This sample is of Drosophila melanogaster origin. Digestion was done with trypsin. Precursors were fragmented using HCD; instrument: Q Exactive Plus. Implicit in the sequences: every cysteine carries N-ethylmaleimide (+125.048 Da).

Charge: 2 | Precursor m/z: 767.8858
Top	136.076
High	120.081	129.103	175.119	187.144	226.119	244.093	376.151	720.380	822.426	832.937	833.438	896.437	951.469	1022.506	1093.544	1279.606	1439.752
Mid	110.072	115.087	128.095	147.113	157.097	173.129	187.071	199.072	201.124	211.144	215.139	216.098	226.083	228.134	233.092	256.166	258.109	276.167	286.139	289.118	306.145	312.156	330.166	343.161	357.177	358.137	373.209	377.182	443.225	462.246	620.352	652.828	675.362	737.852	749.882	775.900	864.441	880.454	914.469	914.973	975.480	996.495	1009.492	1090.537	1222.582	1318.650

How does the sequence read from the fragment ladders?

The neutral mass of the precursor (m/z 767.8858, 2+) is 1533.757 Da.

Stepping through the y ions from the C-terminus, beginning from water plus a proton (19.018):
y1 175.119: +156.101 = R
y2 276.167: +101.048 = T
y3 462.246: +186.079 = W
y5 675.362: +213.116 = a gap that may be G + R, or N + V (this step gives no order)
y6 822.426: +147.064 = F
y7 951.469: +129.043 = E
y8 1022.506: +71.037 = A
y9 1093.544: +71.038 = A
y10 1222.582: +129.038 = E
y11 1279.606: +57.024 = G
Remaining mass between the last y ion and MH+: 255.16 = a gap that may be R + V (this step gives no order)

b series from the N-terminal end, starting value H+ (1.007):
b 157.097: +156.090 = a gap that may be R, or G + V (this step gives no order)
b 256.166: +99.069 = V

Sequence with mass gaps: <gap 156.090>VGEAAEF<gap 213.116>WTR.

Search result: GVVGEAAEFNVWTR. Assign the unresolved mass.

156.090 Da is GV, whose residues add up to 156.090.
213.116 Da is NV, whose residues add up to 213.111.
Whole peptide: calculated 1533.758 Da, measured 1533.757.

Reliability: near certain, 99%
Ions assigned: 120.081 is Imm-F | 129.103 is a2 | 157.097 is b2 | 175.119 is y1 | 256.166 is b3 | 258.109 is internal-GEA | 276.167 is y2 | 286.139 is internal-VGE | 357.177 is internal-VGEA | 462.246 is y3 | 675.362 is y5 | 822.426 is y6 | 951.469 is y7 | 1022.506 is y8 | 1093.544 is y9 | 1222.582 is y10 | 1279.606 is y11